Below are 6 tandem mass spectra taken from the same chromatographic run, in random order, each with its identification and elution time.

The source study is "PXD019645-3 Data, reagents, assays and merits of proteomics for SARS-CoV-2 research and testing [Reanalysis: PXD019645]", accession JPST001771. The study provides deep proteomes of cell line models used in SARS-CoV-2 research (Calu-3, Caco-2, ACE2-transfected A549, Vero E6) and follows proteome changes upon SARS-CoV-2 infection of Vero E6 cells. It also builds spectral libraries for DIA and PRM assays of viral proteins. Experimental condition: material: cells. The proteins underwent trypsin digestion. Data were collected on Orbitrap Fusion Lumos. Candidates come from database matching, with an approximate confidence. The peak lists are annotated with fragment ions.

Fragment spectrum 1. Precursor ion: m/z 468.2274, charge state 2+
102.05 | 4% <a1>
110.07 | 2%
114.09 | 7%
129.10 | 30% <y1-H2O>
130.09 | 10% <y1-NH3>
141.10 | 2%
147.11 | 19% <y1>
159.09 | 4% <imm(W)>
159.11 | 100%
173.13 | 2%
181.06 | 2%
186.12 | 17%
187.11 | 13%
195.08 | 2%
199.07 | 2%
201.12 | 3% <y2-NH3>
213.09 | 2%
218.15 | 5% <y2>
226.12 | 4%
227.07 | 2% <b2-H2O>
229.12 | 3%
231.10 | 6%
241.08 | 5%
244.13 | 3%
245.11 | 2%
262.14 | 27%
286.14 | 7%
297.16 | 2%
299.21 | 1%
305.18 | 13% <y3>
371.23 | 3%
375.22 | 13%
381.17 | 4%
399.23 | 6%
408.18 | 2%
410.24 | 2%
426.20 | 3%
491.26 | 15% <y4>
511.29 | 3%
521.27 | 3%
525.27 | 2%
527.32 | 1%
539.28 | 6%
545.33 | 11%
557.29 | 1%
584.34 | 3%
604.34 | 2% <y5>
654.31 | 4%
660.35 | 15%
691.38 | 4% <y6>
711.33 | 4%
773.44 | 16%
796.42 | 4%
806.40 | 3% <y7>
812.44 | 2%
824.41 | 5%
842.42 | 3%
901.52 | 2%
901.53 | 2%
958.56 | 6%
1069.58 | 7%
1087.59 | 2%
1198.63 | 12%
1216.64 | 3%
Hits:
#1 EDSLWSAK (confidence 99%)
Further peaks fit a co-eluting peptide: SVEEGKIDGIIDK [z=3] - b2 187.11, y2 262.14, y3 375.22, y5 545.33, y6 660.35, y7 773.44, y8 901.53, y9 958.56, y10 1087.59, y11 1216.64
Elution time: 7.6 minutes

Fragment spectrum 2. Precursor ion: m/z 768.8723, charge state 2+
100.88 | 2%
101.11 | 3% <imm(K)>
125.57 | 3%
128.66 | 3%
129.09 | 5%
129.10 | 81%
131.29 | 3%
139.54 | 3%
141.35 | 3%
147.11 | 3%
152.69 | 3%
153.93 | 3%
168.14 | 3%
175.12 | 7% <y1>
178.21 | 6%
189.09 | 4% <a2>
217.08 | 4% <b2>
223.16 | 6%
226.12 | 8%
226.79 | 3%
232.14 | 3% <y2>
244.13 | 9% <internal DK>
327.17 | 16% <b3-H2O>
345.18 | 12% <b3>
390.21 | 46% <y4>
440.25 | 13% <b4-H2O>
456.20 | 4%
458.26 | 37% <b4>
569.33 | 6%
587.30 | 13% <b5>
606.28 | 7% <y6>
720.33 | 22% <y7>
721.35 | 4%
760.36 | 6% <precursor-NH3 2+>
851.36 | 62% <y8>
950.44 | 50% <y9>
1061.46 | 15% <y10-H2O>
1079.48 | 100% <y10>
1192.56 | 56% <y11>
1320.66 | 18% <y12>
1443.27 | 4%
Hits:
#1 TDKIEVMNTDGTGR (confidence 99%)
Elution time: 5.8 minutes

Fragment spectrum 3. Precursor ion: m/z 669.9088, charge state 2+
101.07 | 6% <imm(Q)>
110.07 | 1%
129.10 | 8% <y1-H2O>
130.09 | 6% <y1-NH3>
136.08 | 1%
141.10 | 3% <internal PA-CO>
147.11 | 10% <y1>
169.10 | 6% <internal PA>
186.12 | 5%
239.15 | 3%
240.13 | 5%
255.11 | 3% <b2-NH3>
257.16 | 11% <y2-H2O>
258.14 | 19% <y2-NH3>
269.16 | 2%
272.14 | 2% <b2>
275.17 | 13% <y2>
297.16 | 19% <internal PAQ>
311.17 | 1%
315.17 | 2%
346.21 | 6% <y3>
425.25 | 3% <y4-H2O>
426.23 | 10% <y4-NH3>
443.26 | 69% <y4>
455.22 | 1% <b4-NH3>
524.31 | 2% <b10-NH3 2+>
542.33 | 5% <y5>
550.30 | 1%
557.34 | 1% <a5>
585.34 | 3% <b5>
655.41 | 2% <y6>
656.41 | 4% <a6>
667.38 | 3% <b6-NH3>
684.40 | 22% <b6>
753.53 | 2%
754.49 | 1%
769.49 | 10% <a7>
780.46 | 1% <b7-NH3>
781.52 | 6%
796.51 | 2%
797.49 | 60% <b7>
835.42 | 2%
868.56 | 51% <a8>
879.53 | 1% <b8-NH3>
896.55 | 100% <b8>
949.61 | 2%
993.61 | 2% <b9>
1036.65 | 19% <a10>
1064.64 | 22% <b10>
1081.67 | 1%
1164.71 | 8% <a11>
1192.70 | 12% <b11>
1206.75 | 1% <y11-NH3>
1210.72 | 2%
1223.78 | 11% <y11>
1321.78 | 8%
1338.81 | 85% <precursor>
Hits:
#1 DRLSLVLVPAQK (confidence 99%)
Elution time: 10.5 minutes

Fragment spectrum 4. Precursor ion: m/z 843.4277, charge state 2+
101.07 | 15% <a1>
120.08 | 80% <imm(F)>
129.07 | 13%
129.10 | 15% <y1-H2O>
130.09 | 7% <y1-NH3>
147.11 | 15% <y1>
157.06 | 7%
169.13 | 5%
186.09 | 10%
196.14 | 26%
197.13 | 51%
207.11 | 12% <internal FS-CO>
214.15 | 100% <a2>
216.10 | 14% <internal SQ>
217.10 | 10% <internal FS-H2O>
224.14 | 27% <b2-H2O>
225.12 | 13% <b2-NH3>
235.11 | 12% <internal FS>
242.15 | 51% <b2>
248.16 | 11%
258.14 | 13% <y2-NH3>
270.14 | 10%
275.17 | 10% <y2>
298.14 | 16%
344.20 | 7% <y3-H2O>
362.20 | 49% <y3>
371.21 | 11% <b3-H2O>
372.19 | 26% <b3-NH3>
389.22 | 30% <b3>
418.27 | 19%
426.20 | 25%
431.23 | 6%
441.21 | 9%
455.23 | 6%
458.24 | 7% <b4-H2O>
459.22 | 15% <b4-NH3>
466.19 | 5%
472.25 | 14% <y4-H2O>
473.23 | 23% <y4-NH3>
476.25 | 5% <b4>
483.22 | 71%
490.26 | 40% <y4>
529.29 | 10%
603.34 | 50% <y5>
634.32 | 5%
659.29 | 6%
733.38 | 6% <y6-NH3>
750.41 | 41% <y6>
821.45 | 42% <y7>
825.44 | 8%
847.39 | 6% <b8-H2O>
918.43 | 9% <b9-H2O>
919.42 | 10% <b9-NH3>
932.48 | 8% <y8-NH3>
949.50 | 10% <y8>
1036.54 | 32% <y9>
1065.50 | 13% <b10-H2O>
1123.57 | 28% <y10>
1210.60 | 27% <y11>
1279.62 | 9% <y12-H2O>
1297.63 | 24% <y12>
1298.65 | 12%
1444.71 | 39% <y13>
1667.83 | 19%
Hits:
#1 QLFSSSSQAFLQSQK (confidence 99%)
Elution time: 10.4 minutes

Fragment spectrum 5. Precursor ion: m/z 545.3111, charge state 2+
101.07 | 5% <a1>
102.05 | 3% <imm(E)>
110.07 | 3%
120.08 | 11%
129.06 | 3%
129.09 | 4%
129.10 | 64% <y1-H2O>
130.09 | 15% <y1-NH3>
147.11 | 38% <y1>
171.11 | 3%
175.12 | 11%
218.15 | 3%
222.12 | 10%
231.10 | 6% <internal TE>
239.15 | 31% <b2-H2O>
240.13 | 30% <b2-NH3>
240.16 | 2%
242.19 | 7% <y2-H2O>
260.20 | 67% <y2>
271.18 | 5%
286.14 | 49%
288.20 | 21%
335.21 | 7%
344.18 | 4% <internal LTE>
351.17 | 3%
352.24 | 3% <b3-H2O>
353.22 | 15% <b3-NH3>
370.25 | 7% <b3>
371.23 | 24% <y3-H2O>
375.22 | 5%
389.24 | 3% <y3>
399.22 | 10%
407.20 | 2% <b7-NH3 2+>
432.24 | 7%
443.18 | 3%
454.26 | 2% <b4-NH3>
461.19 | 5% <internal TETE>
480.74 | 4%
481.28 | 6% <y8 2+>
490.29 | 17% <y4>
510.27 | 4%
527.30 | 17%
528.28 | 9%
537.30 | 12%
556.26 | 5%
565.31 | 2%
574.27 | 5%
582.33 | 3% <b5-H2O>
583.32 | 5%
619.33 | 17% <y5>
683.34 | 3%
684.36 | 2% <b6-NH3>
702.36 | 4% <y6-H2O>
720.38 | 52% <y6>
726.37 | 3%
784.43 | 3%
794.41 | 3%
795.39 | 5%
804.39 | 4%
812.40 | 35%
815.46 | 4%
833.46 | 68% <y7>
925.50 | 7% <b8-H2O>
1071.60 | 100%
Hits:
#1 QKLTETELK (confidence 99%)
Elution time: 3.8 minutes

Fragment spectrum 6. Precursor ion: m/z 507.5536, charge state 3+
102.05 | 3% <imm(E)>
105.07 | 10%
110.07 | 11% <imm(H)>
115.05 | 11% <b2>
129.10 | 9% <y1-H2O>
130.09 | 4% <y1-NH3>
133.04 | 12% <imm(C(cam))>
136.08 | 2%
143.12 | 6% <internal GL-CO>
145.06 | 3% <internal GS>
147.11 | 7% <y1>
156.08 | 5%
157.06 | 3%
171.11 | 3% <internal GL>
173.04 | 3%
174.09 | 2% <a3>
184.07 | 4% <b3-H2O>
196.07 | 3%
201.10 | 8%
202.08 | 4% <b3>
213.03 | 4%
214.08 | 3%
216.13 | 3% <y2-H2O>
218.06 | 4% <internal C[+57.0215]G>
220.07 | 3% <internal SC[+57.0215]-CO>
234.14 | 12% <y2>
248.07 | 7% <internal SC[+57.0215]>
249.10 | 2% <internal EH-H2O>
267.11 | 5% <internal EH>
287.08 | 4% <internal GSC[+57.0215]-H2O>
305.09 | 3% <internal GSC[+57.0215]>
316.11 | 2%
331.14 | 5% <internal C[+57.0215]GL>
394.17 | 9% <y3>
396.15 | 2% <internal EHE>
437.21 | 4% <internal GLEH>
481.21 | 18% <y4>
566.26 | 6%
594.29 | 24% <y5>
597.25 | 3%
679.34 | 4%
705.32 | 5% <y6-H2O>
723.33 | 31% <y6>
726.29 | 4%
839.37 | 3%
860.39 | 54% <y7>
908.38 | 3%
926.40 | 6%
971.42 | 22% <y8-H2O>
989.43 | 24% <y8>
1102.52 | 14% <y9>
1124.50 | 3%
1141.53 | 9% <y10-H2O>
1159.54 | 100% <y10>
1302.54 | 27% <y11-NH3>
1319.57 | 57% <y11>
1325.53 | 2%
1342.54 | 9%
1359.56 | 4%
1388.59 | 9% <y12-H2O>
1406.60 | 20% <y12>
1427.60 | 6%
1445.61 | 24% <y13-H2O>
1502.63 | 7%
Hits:
#1 GGSC[+57.0215]GLEHELSC[+57.0215]SK (confidence 99%)
Elution time: 5.0 minutes